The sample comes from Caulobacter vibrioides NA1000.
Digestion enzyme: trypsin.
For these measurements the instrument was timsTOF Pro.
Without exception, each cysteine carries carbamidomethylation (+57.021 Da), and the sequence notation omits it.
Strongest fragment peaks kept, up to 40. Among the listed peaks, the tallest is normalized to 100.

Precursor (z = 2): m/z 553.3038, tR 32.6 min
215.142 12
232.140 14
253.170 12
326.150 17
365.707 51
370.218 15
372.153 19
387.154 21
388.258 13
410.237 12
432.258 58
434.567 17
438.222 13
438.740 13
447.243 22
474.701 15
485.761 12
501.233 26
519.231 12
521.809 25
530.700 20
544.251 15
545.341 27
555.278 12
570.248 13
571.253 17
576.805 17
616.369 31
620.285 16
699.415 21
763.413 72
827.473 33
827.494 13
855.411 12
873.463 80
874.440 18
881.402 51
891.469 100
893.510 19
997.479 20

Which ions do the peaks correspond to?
{"432.258": "y4", "545.341": "y5 +L", "616.369": "y6 +A", "763.413": "y7 +M[+15.9949]", "891.469": "y8 +Q", "215.142": "b2 +TL", "699.415": "y7-64", "827.473": "y8-64", "873.463": "y8-18", "874.440": "y8-17", "544.251": "b5-17"}

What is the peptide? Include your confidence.
TLQM[+15.9949]ALSGIR
Confidence: firm, 99%

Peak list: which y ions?
y4, y5, y6, y7 and y8.

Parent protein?
Transcription-repair-coupling factor (mfd, A0A0H3C9F5), residues 768 to 777.

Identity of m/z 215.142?
Assignment for m/z 215.142: b2, i.e. the first 2 residues (TL), charge 1+.